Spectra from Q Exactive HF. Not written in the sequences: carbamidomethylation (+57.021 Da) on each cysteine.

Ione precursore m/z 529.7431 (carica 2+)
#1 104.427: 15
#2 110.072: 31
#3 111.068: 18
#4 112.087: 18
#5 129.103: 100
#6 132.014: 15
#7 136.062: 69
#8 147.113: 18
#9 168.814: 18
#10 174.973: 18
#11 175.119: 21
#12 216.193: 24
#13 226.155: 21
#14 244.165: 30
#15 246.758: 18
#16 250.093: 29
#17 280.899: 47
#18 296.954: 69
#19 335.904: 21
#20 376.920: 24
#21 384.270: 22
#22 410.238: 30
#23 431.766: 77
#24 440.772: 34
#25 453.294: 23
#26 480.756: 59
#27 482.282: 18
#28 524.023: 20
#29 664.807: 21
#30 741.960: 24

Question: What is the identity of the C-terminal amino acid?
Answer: Lysine [K].

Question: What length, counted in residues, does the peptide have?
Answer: 8 amino acid residues.

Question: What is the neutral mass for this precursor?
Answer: A neutral mass of 1057.472 Da follows from (m/z − 1.00728) × 2.

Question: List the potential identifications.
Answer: {"KPRAT(+79.97)T(+79.97)PK": 0.99}

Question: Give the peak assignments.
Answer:
immonium R-NH3 112.087
y1-H2O 129.103
y1 147.113
b2 226.155
y2 244.165
b4 453.294
parent-H3PO4 2+ 480.756